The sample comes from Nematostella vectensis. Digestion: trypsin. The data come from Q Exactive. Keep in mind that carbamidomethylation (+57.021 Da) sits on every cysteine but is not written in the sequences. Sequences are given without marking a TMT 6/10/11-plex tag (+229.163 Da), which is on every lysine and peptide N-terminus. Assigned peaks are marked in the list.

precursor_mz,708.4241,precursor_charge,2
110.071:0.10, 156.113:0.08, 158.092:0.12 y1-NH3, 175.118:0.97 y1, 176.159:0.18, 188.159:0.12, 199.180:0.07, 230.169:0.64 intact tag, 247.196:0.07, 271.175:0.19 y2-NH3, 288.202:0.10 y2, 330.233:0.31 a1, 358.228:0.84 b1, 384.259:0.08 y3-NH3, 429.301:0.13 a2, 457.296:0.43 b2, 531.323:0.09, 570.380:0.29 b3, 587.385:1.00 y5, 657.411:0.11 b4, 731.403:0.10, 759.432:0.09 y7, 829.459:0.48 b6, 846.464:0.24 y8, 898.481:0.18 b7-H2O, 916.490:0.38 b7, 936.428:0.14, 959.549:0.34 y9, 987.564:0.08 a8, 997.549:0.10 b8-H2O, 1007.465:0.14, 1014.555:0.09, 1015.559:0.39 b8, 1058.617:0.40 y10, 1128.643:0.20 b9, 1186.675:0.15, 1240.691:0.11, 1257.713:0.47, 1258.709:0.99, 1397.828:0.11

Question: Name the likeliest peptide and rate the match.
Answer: QVLSGDSVIIR
Confidence: 99%